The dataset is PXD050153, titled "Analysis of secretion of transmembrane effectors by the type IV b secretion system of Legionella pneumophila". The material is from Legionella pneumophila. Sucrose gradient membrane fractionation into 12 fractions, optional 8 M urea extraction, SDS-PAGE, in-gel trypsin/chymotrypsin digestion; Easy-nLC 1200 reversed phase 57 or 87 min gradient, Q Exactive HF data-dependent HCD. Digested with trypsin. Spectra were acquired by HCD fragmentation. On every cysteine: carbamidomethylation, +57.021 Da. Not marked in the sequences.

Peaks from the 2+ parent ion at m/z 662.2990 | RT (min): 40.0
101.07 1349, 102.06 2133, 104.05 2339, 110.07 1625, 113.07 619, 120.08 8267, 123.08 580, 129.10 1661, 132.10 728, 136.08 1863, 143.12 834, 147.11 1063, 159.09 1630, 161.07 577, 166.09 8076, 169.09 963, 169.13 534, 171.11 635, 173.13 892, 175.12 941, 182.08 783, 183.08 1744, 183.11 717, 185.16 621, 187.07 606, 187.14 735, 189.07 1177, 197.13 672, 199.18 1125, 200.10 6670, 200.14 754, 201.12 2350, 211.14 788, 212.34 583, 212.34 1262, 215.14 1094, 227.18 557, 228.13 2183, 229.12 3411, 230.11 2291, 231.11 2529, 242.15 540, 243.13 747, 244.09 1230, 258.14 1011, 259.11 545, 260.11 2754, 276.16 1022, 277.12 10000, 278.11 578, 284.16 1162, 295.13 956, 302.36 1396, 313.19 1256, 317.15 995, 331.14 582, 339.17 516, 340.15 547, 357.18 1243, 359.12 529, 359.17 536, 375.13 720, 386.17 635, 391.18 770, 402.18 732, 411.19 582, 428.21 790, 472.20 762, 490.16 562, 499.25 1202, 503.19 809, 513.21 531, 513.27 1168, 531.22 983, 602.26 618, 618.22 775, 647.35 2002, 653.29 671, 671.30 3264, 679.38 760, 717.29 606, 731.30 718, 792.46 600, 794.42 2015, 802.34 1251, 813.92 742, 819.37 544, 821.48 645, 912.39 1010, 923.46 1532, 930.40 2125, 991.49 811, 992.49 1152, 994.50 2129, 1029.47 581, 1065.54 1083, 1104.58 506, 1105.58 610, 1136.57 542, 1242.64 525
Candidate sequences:
#1 AQIDAGDMQVEF (99%)
Calculated monoisotopic mass: 1322.5813 Da
Share of listed intensity explained: 42%
Backbone bonds with an ion: 9 of 11
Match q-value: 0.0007
Taxon: Legionella pneumophila
Cleavage: one end was not made by the enzyme
Order not fixed by the main ion series: A1-Q2, G6-D7
Marked peaks:
imm(Q) 101.07
imm(E) 102.06
imm(M) 104.05
imm(F) 120.08
y(1) 166.09
b(2)-17 183.08
b(2) 200.10
internal DAG 244.09
y(2)-18 277.12
y(2) 295.13
b(3) 313.19
internal QID 357.18
internal DAGD 359.12
internal MQV 359.17
internal DMQ 375.13
b(4)-17 411.19
b(4) 428.21
b(5) 499.25
b(7) 671.30
b(8) 802.34
b(9)-18 912.39
b(9) 930.40
b(10) 1029.47